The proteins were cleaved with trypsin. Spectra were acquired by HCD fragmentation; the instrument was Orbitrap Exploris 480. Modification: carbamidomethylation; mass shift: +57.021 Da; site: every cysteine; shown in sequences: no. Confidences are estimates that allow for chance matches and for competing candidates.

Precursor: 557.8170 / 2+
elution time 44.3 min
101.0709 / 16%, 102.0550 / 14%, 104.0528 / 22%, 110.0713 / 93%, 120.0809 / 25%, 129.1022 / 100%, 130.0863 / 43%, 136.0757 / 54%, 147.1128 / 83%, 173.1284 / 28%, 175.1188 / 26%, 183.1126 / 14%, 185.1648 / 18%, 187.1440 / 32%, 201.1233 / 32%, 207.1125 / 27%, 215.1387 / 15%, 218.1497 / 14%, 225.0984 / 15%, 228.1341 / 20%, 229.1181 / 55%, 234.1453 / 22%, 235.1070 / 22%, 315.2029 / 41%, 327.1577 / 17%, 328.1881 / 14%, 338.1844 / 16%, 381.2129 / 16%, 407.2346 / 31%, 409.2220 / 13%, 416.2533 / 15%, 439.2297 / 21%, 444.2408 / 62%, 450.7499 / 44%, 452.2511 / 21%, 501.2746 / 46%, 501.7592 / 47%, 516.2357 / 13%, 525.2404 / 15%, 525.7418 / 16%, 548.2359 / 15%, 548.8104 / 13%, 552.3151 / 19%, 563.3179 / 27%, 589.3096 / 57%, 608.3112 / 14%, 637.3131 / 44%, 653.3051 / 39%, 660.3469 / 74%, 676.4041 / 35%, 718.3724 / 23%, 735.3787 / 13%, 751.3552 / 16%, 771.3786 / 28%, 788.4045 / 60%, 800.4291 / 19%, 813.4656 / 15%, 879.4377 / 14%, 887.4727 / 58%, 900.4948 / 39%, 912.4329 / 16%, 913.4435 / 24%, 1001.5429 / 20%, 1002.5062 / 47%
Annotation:
  147.11 y(1)
  218.15 y(2)
  315.20 y(3)
  416.25 y(4)
  563.32 y(5)
  676.40 y(6)
  813.47 y(7)
  407.23 y(7)++
  900.49 y(8)
  450.75 y(8)++
  1001.54 y(9)
  501.27 y(9)++
  215.14 b(2)
  439.23 b(4)
  552.32 b(5)
  800.43 b(7)
  129.10 y(1)-H2O
  130.09 y(1)-NH3
  201.12 y(2)-NH3
  187.14 a(2)
  548.81 precursor-H2O++
  338.18 internal-SHI
  110.07 imm(H)
  120.08 imm(F)
Shortlist:
1) ITSHIFTPAK, 0.99
Calculated mass: 1113.6182 Da | Matched intensity: 43% | Bond coverage: 9 of 9 | Precursor neutral mass: 1113.619 Da | Order taken from the database: none
Another precursor seems to contribute: LDVQAHAFSK, charge 2, m/z 558.29; its peaks: b(2) 229.12, y(2) 234.15, b(3) 328.19, y(3) 381.21, y(4) 452.25, y(5) 589.31, y(6) 660.35, b(7) 735.38, y(7) 788.40, y(8) 887.47, y(9) 1002.51